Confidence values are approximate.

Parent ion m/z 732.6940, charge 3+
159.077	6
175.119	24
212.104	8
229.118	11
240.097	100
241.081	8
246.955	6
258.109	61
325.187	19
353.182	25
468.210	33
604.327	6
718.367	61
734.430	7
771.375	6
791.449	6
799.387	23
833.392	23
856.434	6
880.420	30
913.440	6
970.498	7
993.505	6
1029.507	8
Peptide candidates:
1) EQIDIGPEREPVDGGPAFNR (strong, 90%)
Precursor mass error: -0.2 ppm
Explained intensity: 80%
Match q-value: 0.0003
Neutral mass: 2195.060 Da
Interpreted peaks: y1 = 175.119 | y5 = 604.327 | y7 = 718.367 | y8 = 833.392 | y10 = 1029.507 | y15^2+ = 799.387 | y17^2+ = 913.440 | b2 = 258.109 | b2-H2O = 240.097 | b2-NH3 = 241.081 | b3-H2O = 353.182 | b4-H2O = 468.210 | int(GGP) = 212.104 | int(ID) = 229.118

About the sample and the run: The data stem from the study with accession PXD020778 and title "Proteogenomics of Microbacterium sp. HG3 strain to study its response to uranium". The sample was prepared from Microbacterium sp. Recorded for this sample: strain: HG3. Proteins were digested with trypsin. Which instrument? Q Exactive HF.